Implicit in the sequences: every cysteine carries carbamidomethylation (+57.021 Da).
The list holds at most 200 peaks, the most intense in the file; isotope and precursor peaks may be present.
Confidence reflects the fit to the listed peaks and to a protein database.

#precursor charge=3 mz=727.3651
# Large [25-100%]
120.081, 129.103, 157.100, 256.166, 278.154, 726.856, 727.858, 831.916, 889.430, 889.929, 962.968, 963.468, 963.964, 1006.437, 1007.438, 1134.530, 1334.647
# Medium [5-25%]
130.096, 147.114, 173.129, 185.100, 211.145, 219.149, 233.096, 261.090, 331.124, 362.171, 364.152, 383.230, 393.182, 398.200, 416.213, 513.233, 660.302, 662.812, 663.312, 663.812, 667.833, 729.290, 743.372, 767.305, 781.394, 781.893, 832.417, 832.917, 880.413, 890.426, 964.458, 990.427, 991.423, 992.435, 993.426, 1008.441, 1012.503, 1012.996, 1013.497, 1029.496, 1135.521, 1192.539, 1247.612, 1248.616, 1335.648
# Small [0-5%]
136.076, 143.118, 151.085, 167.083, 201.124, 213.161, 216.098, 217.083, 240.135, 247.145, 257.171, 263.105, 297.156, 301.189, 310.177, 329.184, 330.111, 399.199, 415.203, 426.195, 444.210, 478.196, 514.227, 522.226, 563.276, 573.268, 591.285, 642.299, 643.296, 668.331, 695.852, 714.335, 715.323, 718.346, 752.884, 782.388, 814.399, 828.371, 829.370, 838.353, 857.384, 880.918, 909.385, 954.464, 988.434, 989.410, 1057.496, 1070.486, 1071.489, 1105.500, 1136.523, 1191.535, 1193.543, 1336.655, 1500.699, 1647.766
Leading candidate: GVVFDTGGISIKPAANMEDMK [99%]
Mods: none | Chemical formula: C94H154N24O31S2 | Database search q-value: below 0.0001 | Protein: Probable cytosol aminopeptidase (pepA, Q57E51)
Fragment assignments:
ion	m/z
imm(F)	120.081
a2	129.103
y1	147.114
b2	157.100
internal IS-CO	173.129
internal IS	201.124
internal TGG	216.098
internal DT	217.083
internal VF-CO	219.149
internal ME-CO	233.096
internal PAA	240.135
internal VF	247.145
b3	256.166
b3 iso1	257.171
internal ME	261.090
internal FD	263.105
y2	278.154
internal TGGI	329.184
internal DTGG	331.124
internal VFD	362.171
internal FDT	364.152
y3	393.182
y4	522.226
y12(2+)	667.833
y12(2+) iso1	668.331
y14(2+)	752.884
y6	767.305
y15(2+)	781.394
y15(2+) iso1	781.893
y15(2+) iso2	782.388
y16(2+)	831.916
y16(2+) iso1	832.417
y16(2+) iso2	832.917
y7	838.353
y17-H2O(2+)	880.413
y17-H2O(2+) iso1	880.918
y17(2+)	889.430
y17(2+) iso1	889.929
y17(2+) iso2	890.426
y8	909.385
y18-NH3(2+)	954.464
y18(2+)	962.968
y18(2+) iso1	963.468
y18(2+) iso2	963.964
y18(2+) iso3	964.458
y9-H2O	988.434
y9-NH3	989.410
y9	1006.437
y9 iso1	1007.438
y9 iso2	1008.441
y19(2+)	1012.503
y19(2+) iso1	1012.996
y19(2+) iso2	1013.497
y10	1134.530
y11	1247.612
y11 iso1	1248.616
y12	1334.647
y12 iso1	1335.648
y12 iso2	1336.655

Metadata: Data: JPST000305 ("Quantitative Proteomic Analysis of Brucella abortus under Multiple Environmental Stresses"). This one is from Brucella abortus. Conditions of this sample: strain: 104-M; material: cells. Enzymatic digestion was performed using trypsin. Instrument of acquisition: Q Exactive.